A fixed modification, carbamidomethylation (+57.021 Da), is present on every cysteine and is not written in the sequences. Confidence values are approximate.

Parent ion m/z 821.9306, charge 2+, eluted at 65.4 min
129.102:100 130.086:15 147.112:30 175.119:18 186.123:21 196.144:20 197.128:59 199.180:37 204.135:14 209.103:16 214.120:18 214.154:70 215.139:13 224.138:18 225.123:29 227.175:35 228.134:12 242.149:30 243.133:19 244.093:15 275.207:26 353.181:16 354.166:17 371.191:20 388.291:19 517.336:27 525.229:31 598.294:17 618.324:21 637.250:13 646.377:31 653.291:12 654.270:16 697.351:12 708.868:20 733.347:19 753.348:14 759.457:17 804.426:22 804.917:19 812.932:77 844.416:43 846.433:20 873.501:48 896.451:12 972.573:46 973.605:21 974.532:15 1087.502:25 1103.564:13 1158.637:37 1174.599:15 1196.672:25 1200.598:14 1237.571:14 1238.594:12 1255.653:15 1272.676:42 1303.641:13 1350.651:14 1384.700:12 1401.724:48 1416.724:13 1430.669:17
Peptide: QLENGEVNIEELKK, probability 90%
PTMs: none
Chemical formula: C70H119N19O26
Calculated monoisotopic mass: 1641.8574 Da
Error: -6.5 ppm
Protein: Dual specificity calcium/calmodulin-dependent 3',5'-cyclic nucleotide phosphodiesterase 1B (Pde1b, Q01065)
Residues: 44-57
Precursor neutral mass: 1641.847 Da
Stretches of unproven order: Q1-L2, G5-E6
Peak assignments: 129.102 (y1-18), 130.086 (y1-17), 147.112 (y1), 186.123 (internal-VN-28), 214.120 (internal-VN), 214.154 (a2), 215.139 (internal-LE-28), 224.138 (b2-18), 225.123 (b2-17), 228.134 (internal-NI), 242.149 (b2), 243.133 (internal-LE), 244.093 (internal-EN), 275.207 (y2), 353.181 (b3-18), 354.166 (b3-17), 371.191 (b3), 388.291 (y3), 517.336 (y4), 525.229 (b5-17), 646.377 (y5), 653.291 (b6-18), 654.270 (b6-17), 753.348 (b7-17), 759.457 (y6), 812.932 (prec-18^2), 873.501 (y7), 972.573 (y8), 1158.637 (y10), 1237.571 (b11-18), 1255.653 (y11-17), 1272.676 (y11), 1350.651 (b12-18), 1384.700 (y12-17), 1401.724 (y12)

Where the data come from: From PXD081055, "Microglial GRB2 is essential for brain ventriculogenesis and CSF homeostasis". Species sampled: Mus musculus. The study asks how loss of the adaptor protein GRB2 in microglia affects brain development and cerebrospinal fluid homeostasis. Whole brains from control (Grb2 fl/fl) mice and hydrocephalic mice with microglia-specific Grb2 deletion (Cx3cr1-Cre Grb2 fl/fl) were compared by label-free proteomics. Proteolysis: trypsin. MS/MS on Q Exactive Plus, fragmentation by HCD.